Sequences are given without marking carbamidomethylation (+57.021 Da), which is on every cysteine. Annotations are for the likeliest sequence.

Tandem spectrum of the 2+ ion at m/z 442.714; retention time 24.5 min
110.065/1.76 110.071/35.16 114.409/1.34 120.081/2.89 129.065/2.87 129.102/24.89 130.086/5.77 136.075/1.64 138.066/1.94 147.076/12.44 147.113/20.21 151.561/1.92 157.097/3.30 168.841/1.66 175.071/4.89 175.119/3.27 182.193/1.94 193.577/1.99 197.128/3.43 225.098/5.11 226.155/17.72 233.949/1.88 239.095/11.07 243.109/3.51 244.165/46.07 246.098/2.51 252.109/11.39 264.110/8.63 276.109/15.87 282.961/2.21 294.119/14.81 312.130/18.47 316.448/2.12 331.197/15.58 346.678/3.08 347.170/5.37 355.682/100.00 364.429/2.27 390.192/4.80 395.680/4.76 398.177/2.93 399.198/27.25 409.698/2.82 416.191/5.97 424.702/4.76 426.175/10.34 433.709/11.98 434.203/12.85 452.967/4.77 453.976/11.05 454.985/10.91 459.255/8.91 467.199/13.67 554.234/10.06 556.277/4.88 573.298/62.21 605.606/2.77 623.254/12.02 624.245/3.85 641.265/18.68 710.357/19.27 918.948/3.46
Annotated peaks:
147.113 → y1+
244.165 → y2+
331.197 → y3+
459.255 → y4+
573.298 → y5+
710.357 → y6+
355.682 → y6++
399.198 → y7++
175.071 → b2+
312.130 → b3+
426.175 → b4+
554.234 → b5+
641.265 → b6+
129.102 → y1-H2O+
130.086 → y1-NH3+
226.155 → y2-H2O+
556.277 → y5-NH3+
346.678 → y6-H2O++
347.170 → y6-NH3++
390.192 → y7-H2O++
294.119 → b3-H2O+
623.254 → b6-H2O+
147.076 → a2+
398.177 → a4+
433.709 → prec-H2O++
434.203 → prec-NH3++
225.098 → int(SH)
243.109 → int(NQ)
252.109 → int(HN)
467.199 → int(SHNQ)
110.071 → Imm-H
Putative peptide: SSHNQSPK
Certainty: 99%
Formula: C35H57N13O14; Matched intensity: 81%; Protein match: Anaphase-promoting complex subunit 1 (ANAPC1, Q9H1A4); Observed mass: 883.413 Da; Residues whose order the peaks leave open: none

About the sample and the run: Taxonomy: Homo sapiens. Fragmentation | HCD.